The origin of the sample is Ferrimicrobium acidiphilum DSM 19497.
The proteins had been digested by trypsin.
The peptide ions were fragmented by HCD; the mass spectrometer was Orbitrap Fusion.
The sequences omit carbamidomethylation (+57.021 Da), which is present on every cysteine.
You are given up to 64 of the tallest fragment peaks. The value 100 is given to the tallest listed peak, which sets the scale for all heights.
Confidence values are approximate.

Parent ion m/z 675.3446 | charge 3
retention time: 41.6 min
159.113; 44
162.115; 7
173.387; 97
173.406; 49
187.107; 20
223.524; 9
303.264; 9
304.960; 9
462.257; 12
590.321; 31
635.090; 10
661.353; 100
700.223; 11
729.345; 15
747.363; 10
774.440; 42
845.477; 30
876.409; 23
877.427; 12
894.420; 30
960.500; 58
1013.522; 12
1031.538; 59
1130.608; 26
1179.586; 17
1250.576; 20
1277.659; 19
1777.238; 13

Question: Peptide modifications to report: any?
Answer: Negative.

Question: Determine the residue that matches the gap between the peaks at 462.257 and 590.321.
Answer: Between the peaks lies a gap of 128.064, matching glutamine (Q), for which the residue mass is 128.059.

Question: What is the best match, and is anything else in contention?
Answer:
- SVGSSESLFVADAIAQEVSK (99%)

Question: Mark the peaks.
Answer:
462.26	y4
590.32	y5
661.35	y6
774.44	y7
845.48	y8
960.50	y9
1031.54	y10
1130.61	y11
1277.66	y12
187.11	b2
747.36	b8
894.42	b9
1250.58	b13
1013.52	y10-H2O
729.35	b8-H2O
876.41	b9-H2O
159.11	a2

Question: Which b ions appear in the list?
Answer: b2, b8, b9 and b13.